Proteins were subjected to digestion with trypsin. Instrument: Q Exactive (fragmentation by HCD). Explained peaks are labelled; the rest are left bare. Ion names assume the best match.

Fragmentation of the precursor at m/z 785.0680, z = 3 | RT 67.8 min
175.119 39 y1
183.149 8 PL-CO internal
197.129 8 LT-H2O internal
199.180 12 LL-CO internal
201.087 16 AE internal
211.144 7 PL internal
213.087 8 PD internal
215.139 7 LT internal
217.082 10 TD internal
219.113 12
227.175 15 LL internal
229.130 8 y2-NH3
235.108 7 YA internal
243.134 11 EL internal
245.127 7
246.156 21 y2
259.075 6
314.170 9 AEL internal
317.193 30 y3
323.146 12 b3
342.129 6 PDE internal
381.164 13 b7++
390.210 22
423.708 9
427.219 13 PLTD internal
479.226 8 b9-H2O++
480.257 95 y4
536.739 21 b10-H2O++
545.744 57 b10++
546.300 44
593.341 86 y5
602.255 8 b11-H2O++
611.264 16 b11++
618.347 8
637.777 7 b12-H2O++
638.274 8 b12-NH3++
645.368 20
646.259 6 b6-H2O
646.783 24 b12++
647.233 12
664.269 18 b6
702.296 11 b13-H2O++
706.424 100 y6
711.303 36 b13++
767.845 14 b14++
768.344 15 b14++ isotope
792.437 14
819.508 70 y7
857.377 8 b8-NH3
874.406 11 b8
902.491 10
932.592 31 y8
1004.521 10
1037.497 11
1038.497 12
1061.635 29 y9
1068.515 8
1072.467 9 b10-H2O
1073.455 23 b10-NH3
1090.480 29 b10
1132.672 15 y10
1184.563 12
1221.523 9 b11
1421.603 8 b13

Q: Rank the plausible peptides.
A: QGHPDEPLTDMAELLLLYAAR
Posterior probability: 99%